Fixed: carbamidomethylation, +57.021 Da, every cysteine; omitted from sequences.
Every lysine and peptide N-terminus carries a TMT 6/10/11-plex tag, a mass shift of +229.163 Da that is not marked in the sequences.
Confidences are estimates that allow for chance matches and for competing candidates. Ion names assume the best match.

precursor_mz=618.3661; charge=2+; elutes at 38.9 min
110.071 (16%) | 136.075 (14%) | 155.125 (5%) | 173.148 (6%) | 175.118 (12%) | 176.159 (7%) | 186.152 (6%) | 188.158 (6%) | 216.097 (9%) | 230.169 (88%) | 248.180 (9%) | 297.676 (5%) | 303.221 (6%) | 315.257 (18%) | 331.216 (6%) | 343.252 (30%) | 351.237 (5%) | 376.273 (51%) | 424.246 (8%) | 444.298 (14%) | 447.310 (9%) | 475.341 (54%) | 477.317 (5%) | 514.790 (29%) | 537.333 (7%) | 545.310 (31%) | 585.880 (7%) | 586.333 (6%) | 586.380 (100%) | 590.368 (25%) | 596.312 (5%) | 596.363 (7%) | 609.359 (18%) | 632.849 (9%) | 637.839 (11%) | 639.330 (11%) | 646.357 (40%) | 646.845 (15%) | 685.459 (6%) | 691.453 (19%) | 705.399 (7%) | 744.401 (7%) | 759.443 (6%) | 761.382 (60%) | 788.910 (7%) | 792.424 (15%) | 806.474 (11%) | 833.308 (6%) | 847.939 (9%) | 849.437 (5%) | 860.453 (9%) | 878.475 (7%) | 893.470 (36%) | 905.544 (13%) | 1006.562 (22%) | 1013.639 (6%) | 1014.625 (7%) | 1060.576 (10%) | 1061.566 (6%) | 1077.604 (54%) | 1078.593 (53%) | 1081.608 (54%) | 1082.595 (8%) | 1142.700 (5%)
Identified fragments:
230.169	intact tag
315.257	a1
343.252	b1
376.273	y1
444.298	b2
475.341	y2
590.368	y3
609.359	p-H2O^2
646.357	b4
705.399	y4
761.382	b5
792.424	y5
860.453	b6
893.470	y6
Top hit: LTSDDVK
Probability: 99%
Elemental formula: C48[13C]8H96N10[15N]2O18; Monoisotopic mass: 1234.7175 Da; Precursor error: +0.1 ppm; Matched intensity: 40%; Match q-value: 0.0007; Order taken from the database: none

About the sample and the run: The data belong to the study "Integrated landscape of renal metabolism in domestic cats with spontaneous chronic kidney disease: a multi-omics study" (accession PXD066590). The sample analysed here came from Felis catus. Protease for the digest: trypsin. The instrument in this experiment was Orbitrap Fusion Lumos.